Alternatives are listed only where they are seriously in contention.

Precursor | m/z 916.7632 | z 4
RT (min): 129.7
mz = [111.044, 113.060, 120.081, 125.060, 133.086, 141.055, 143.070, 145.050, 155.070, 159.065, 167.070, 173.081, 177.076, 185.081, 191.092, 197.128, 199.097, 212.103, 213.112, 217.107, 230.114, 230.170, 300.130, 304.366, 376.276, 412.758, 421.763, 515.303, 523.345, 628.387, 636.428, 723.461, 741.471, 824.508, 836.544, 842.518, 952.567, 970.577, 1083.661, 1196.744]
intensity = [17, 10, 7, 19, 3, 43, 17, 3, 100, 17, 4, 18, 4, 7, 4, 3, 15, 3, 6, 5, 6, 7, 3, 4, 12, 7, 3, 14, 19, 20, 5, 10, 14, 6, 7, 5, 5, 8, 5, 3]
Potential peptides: {"[TMT6plex]-VADILTQLLQTDDSAEFNLVNNALLSIFK[TMT6plex]": "probable"}
Monoisotopic mass: 3663.0177 Da; Mass error: +1.6 ppm; Cleavages seen: 12 of 28; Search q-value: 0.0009; Source protein: Apoptosis inhibitor 5 (API5, Q9BZZ5); Species: Homo sapiens; Order taken from the database: V1-D3, Q10-L24
Peak identities: 376.276 y1+ | 523.345 y2+ | 636.428 y3+ | 723.461 y4+ | 836.544 y5+ | 515.303 b3+ | 628.387 b4+ | 741.471 b5+ | 842.518 b6+ | 970.577 b7+ | 1083.661 b8+ | 1196.744 b9+ | 824.508 b6-H2O+ | 952.567 b7-H2O+ | 300.130 NNA internal | 120.081 Imm-F | 230.170 intact tag

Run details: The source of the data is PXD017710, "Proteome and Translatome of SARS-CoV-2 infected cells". Species: Homo sapiens. Recorded for this sample: run type: fraction series; material: cells; fraction: 8. The digestion used trypsin. Note that the data were acquired on Q Exactive HF with HCD fragmentation.